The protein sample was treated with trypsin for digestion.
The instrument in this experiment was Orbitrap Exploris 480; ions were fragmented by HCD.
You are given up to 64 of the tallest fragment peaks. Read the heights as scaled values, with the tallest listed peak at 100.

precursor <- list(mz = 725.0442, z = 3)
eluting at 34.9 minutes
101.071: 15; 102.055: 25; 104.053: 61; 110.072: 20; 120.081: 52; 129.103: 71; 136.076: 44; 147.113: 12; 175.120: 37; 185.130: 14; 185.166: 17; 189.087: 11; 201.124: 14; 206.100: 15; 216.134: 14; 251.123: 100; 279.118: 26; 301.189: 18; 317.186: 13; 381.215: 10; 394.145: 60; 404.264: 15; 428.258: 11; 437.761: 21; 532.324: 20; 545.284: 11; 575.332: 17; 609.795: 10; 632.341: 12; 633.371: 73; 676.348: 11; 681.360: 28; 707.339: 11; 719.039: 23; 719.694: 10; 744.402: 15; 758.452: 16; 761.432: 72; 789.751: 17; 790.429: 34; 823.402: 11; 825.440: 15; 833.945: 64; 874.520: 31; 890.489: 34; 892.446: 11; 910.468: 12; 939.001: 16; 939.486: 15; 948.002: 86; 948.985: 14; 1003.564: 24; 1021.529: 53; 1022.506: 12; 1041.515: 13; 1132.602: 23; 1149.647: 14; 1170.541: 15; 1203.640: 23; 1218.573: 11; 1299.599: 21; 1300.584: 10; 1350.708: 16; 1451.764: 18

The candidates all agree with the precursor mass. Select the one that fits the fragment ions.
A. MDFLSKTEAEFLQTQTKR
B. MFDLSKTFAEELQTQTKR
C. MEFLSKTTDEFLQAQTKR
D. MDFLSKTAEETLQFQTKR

B, sequence MFDLSKTFAEELQTQTKR. Matched b and y fragment ions: 18 for A, 24 for B, 4 for C and 11 for D.

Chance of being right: 99%
Assignments: a(2) = 251.123 | y(16)++ = 948.002 | y(5) = 633.371 | y(6) = 761.432 | y(14)++ = 833.945 | M immonium = 104.053 | b(3) = 394.145 | y(17)++ = 1021.529 | F immonium = 120.081 | y(1) = 175.120 | y(13)++ = 790.429 | y(15)++ = 890.489 | y(7) = 874.520 | y(17)+++ = 681.360 | b(2) = 279.118 | E immonium = 102.055 | y(8) = 1003.564 | y(9) = 1132.602 | y(10) = 1203.640 | precursor-H2O+++ = 719.039 | b(11) = 1299.599 | y(7)++ = 437.761 | y(4) = 532.324 | y(12) = 1451.764 | y(16)-H2O++ = 939.001 | y(11) = 1350.708 | Q immonium = 101.071 | y(16)-NH3++ = 939.486 | y(6)-NH3 = 744.402 | y(14)-NH3++ = 825.440 | y(3) = 404.264 | internal-LS = 201.124 | internal-SK = 216.134 | b(9) = 1041.515 | y(5)++ = 317.186 | y(16)+++ = 632.341 | b(7) = 823.402 | y(6)++ = 381.215